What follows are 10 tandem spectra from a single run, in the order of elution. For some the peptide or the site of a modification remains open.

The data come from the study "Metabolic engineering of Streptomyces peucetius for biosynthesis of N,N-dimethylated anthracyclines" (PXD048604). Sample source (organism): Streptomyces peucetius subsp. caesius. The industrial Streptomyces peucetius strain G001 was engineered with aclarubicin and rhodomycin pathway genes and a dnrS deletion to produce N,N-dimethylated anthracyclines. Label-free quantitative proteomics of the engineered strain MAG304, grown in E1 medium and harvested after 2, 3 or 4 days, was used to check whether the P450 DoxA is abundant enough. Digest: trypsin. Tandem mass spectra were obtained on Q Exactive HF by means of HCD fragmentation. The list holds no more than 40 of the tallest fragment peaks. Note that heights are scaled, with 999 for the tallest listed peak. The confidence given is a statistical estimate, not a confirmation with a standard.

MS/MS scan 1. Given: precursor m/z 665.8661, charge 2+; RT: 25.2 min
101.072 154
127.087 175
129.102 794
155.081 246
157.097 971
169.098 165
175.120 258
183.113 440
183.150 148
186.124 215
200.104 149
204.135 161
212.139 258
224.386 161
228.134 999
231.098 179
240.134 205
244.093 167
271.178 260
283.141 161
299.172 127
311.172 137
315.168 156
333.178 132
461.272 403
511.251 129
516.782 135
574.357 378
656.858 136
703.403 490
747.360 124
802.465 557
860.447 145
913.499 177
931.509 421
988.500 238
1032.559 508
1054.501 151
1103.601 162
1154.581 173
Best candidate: VGAATEVELKEK(+57.02)
Est. probability: 65%
Next best: VGAATEVELKE(+57.02)K, 10%
Assigned peaks under the best match: 129.102 a2; 157.097 b2; 186.124 y1-H2O; 200.104 int GAA; 204.135 y1; 228.134 b3; 231.098 int TE; 271.178 a4; 299.172 b4; 315.168 y2-H2O; 333.178 y2; 461.272 y3; 511.251 b6-H2O; 516.782 y8++; 574.357 y4; 656.858 prec-H2O++; 703.403 y5; 802.465 y6; 913.499 y7-H2O; 931.509 y7; 1032.559 y8; 1103.601 y9

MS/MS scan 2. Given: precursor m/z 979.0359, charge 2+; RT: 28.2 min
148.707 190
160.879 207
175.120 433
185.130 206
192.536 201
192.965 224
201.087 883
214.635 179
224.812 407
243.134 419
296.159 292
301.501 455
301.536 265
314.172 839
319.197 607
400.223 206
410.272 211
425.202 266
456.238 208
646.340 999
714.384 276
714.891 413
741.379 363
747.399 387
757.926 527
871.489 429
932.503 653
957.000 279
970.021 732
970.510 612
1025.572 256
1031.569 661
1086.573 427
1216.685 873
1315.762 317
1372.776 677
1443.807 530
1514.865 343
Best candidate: EALEAAGVK(+57.02)VGKTPTETAK
Est. probability: 75%
Next best: n/a
Assigned peaks: 185.130 int AL; 201.087 b2; 243.134 int LE; 296.159 b3-H2O; 314.172 b3; 319.197 y3; 425.202 b4-H2O; 646.340 y6; 741.379 b8; 747.399 y7; 757.926 y15++; 932.503 y9; 970.021 prec-H2O++; 970.510 prec-NH3++; 1025.572 b10; 1031.569 y10; 1216.685 y11; 1315.762 y12; 1372.776 y13; 1443.807 y14; 1514.865 y15

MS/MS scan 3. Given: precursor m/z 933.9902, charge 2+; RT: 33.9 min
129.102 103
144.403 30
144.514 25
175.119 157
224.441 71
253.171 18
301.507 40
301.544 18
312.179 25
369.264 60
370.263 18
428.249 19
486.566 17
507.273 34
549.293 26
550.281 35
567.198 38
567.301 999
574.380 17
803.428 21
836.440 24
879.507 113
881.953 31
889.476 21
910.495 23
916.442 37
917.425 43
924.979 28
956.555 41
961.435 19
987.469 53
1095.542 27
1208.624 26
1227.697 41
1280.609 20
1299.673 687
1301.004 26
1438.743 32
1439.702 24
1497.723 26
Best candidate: VLRPQAVDFSADPGTHR with an M+1 precursor
Est. probability: 90%
Next best: n/a
Monoisotopic mass: 1864.9544 Da | Share of listed intensity explained: 71%
Assigned peaks: 175.119 y1; 312.179 y2; 369.264 b3; 549.293 y5-H2O; 550.281 y5-NH3; 567.301 y5; 879.507 b8; 924.979 prec-NH3++; 987.469 y9; 1299.673 b12; 1497.723 y14

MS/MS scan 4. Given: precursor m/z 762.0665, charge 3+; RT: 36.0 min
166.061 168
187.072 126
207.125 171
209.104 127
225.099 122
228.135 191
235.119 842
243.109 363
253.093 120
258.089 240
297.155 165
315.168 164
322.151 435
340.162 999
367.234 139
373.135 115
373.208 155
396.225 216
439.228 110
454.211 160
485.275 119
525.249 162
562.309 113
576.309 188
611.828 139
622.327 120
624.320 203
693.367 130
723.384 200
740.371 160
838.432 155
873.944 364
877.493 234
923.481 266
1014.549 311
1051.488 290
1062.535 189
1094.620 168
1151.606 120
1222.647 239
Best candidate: (+57.02)-IGSVAHAALHHAPC(+57.02)PVAVVPHS
Est. probability: 75%
Next best: n/a
Assigned peaks: 207.125 int PH-CO; 209.104 int AH; 225.099 y2-H2O; 228.135 b2; 235.119 int PH; 243.109 y2; 258.089 int PC(+57.02); 297.155 b3-H2O; 315.168 b3; 322.151 y3-H2O; 340.162 y3; 367.234 int PVAV; 396.225 b4-H2O; 439.228 y4; 454.211 int PC(+57.02)PV; 485.275 b5; 525.249 int PC(+57.02)PVA; 576.309 b11++; 611.828 b12++; 622.327 b6; 624.320 int PC(+57.02)PVAV; 693.367 b7; 740.371 b14++; 838.432 b16++; 873.944 b17++; 877.493 b9; 923.481 b18++; 1014.549 b10; 1062.535 y10; 1151.606 b11; 1222.647 b12

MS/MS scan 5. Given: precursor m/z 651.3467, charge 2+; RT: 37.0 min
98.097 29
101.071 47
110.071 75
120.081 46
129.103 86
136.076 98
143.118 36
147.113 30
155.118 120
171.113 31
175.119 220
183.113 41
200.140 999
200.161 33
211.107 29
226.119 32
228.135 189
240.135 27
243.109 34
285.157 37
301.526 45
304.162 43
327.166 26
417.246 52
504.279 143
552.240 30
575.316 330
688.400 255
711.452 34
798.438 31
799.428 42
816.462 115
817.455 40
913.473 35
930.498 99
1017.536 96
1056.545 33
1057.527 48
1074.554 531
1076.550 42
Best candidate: (+57.02)-GLGSNQIASLER
Est. probability: 55%
Next best: n/a
Assigned peaks: 101.071 imm. Q; 143.118 int LG-CO; 171.113 int LG; 175.119 y1; 200.140 a2; 228.135 b2; 243.109 int NQ; 285.157 b3; 304.162 y2; 417.246 y3; 504.279 y4; 575.316 y5; 688.400 y6; 799.428 y7-NH3; 816.462 y7; 913.473 y8-NH3; 930.498 y8; 1017.536 y9; 1056.545 y10-H2O; 1057.527 y10-NH3; 1074.554 y10

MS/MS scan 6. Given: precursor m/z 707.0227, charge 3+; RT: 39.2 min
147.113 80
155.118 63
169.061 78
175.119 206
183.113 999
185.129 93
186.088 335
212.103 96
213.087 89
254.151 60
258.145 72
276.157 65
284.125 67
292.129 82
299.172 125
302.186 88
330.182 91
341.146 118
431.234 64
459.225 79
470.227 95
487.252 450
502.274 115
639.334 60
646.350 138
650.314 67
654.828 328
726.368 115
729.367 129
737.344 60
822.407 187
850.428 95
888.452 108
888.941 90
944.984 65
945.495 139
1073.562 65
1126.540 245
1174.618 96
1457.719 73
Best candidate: ANIAYGAPDATQEEIEKAAR with an M+1 precursor
Est. probability: 90%
Next best: n/a
Monoisotopic mass: 2117.0389 Da | Share of listed intensity explained: 27%
Assigned peaks: 169.061 b2-NH3; 175.119 y1; 186.088 b2; 284.125 int APD; 292.129 int AYG; 299.172 b3; 341.146 int GAPD; 729.367 y13++; 945.495 y8; 1073.562 y9; 1174.618 y10; 1457.719 y13

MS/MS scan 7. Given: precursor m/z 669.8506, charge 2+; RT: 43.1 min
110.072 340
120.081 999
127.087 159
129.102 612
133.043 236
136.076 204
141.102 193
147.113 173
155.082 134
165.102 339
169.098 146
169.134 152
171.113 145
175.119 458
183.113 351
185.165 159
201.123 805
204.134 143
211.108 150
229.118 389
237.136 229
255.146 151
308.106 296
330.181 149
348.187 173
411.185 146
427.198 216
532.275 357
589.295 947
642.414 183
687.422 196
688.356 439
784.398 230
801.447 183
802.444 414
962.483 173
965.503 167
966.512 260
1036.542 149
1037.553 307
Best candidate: GGSVAYDALLQSR with an M+2 precursor
Est. probability: 85%
Next best: n/a
Monoisotopic mass: 1335.6783 Da | Share of listed intensity explained: 18% | Protein's organism: Streptomyces peucetius
Assigned peaks: 136.076 imm. Y; 175.119 y1; 687.422 y6; 802.444 y7; 965.503 y8; 966.512 y8 M+1; 1036.542 y9; 1037.553 y9 M+1

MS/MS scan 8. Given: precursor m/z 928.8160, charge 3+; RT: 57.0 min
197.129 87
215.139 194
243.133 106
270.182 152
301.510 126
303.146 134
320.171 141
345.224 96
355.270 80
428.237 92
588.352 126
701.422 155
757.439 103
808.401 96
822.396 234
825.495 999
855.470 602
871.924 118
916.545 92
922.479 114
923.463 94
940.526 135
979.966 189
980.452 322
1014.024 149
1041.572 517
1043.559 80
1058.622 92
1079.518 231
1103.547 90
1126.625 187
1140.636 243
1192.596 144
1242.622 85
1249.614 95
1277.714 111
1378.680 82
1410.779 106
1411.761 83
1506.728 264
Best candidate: YRPESFAEVIGQEHVTDPLQQALR with an M+1 precursor
Est. probability: 90%
Next best: n/a
Monoisotopic mass: 2782.4038 Da | Share of listed intensity explained: 58% | Protein's organism: Streptomyces peucetius
Assigned peaks: 270.182 int VIG; 303.146 b2-NH3; 320.171 b2; 822.396 b14++; 825.495 y7; 871.924 b15++; 922.479 prec-H2O+++; 940.526 y8; 979.966 b17++; 980.452 b8; 1041.572 y9; 1079.518 b9; 1140.636 y10; 1192.596 b10; 1249.614 b11; 1277.714 y11; 1506.728 b13

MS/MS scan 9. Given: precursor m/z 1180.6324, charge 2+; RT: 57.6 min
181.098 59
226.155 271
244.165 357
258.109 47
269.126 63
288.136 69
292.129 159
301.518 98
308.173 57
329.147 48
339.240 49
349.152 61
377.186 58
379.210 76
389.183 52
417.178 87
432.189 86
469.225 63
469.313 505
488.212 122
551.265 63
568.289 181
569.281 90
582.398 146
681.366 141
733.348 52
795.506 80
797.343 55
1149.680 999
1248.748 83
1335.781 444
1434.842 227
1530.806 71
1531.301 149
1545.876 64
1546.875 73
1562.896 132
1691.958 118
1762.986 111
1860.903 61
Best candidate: YQGTFAEQVSVPAWNVLPKPK with an M+1 precursor
Est. probability: 99%
Next best: n/a
Monoisotopic mass: 2358.2372 Da | Share of listed intensity explained: 75%
Assigned peaks: 226.155 y2-H2O; 244.165 y2; 258.109 int EQ; 292.129 b2; 329.147 int AEQ; 339.240 int LPK; 349.152 b3; 432.189 b4-H2O; 469.313 y4; 568.289 int PAWNV; 582.398 y5; 795.506 y7; 797.343 b7; 1149.680 y10; 1248.748 y11; 1335.781 y12; 1434.842 y13; 1545.876 y14-NH3; 1546.875 y14-NH3 M+1; 1562.896 y14; 1691.958 y15; 1762.986 y16

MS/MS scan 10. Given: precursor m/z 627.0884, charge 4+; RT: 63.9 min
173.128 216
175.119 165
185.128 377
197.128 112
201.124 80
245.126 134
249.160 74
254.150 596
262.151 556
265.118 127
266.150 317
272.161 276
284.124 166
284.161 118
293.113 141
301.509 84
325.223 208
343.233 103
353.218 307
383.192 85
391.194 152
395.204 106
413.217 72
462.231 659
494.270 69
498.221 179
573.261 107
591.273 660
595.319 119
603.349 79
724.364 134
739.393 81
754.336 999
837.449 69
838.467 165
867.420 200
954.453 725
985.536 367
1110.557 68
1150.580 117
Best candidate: LASVPADVDKIVFPVSIYEAESR
Est. probability: 99%
Next best: n/a
Monoisotopic mass: 2504.3163 Da | Share of listed intensity explained: 81% | Protein's organism: Streptomyces peucetius
Assigned peaks: 173.128 int SI-CO; 175.119 y1; 185.128 b2; 197.128 int VP; 201.124 int SI; 245.126 y2-NH3; 254.150 b3-H2O; 262.151 y2; 265.118 int YE-CO; 266.150 int SVP-H2O; 272.161 b3; 284.124 int PAD; 284.161 int SVP; 293.113 int YE; 353.218 b4-H2O; 383.192 int VPAD; 391.194 y3; 462.231 y4; 498.221 int PADVD; 573.261 y5-H2O; 591.273 y5; 754.336 y6; 867.420 y7; 954.453 y8; 1150.580 y10